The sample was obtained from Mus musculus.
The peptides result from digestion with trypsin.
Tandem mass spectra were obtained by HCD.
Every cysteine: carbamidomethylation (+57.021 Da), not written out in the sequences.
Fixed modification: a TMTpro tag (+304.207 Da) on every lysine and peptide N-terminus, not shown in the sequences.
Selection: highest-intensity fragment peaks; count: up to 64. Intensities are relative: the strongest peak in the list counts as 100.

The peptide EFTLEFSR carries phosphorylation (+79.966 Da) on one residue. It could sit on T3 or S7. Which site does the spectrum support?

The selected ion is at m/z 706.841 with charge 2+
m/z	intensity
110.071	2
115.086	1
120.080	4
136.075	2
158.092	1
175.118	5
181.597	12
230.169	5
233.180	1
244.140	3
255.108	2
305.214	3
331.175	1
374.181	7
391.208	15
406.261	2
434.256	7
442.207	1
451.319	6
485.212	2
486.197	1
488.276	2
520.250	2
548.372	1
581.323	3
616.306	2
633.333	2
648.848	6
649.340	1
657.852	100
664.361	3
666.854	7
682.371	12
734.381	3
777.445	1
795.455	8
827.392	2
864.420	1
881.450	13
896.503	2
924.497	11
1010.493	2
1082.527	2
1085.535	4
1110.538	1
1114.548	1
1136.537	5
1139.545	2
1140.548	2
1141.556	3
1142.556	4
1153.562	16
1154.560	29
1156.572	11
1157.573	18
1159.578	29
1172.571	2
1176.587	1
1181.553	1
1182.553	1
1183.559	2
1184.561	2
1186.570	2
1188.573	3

What is seen for b3 at 682.371, b4 at 795.455 and b5 at 924.497 fits S7 and does not fit T3. S7 carries the modification: EFTLEFS[Phospho]R.

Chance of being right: 0.99
Ions assigned: [(120.08, "immonium F"), (158.09, "y1-NH3"), (175.12, "y1"), (244.14, "y2-H3PO4"), (305.21, "intact tag"), (391.21, "y3-H3PO4"), (406.26, "a1"), (434.26, "b1"), (520.25, "y4-H3PO4"), (581.32, "b2"), (633.33, "y5-H3PO4"), (657.85, "prec-H3PO4 2+"), (664.36, "b3-H2O"), (682.37, "b3"), (734.38, "y6-H3PO4"), (777.45, "b4-H2O"), (795.46, "b4"), (881.45, "y7-H3PO4"), (896.50, "a5"), (924.50, "b5")]